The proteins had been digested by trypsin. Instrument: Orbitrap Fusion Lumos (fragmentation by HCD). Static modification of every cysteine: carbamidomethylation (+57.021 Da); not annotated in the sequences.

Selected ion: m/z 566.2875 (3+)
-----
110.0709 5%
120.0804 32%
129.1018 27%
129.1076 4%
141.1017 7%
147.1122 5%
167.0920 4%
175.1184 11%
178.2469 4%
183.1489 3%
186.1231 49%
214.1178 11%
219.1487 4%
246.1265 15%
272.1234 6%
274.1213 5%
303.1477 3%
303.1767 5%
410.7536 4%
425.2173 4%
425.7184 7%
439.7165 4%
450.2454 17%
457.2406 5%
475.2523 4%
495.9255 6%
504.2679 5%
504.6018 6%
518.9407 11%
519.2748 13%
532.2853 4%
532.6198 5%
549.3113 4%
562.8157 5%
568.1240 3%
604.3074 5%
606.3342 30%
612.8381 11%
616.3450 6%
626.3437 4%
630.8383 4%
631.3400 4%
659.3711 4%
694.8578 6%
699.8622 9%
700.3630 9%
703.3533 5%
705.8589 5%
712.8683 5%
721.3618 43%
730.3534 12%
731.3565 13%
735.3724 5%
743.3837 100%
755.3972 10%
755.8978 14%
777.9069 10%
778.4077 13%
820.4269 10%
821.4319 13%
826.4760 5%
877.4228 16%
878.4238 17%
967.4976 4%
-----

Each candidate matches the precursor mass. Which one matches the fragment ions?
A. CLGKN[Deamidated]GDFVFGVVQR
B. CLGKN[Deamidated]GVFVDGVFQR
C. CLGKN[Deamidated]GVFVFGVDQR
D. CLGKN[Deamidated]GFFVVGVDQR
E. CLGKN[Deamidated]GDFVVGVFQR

B, CLGKN[Deamidated]GVFVDGVFQR.

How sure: very likely
Interpreted peaks: immonium F (120.0804), y1 (175.1184), a2 (246.1265), int(N[Deamidated]GV) (272.1234), b2 (274.1213), a3 (303.1477), y2 (303.1767), y3 (450.2454), y4-17 (532.2853), y4 (549.3113), y5 (606.3342), y6-18 (703.3533), y6 (721.3618), b7 (730.3534), y7 (820.4269), b8 (877.4228), b8+i (878.4238), y8 (967.4976)